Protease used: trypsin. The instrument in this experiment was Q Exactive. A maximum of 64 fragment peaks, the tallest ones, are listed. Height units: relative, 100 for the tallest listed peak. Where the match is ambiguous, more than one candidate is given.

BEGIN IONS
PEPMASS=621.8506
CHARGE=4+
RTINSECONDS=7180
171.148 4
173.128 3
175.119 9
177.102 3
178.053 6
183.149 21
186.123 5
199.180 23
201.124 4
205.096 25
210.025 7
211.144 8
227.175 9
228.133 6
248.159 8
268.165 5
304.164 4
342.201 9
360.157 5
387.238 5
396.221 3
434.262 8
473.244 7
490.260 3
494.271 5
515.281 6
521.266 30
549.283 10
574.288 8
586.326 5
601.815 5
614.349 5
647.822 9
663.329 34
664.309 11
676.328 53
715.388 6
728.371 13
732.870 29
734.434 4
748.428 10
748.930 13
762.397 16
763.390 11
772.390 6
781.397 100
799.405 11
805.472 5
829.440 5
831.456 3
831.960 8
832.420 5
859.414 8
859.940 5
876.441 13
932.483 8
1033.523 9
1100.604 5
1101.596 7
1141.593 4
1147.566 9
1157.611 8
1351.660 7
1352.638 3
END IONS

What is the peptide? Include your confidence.
LLDMLKN[Deamidated]GTLKVPAINVNDSVTK [high, 95%]

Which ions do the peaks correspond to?
663.33 -> y6, 199.18 -> a2, 762.40 -> y7, 876.44 -> y8, 748.93 -> b14++ isotope, 549.28 -> y5, 748.43 -> b14++, 227.18 -> b2, 342.20 -> b3, 248.16 -> y2, 434.26 -> y4, 1157.61 -> y11, 859.41 -> y8-NH3, 473.24 -> b4, 1100.60 -> b10, 360.16 -> int(LDM), 829.44 -> b7, 586.33 -> b5, 268.17 -> int(VPA), 396.22 -> int(PAIN)

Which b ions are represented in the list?
b2, b3, b4, b5, b7, b10 and b14.

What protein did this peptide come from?
Adenosylhomocysteinase (ahcY, Q9I685), residues 172 to 194.

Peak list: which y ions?
y2, y4, y5, y6, y7, y8 and y11.

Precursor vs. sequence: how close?
The mass error is +2.6 ppm, as the calculated m/z is 621.8490.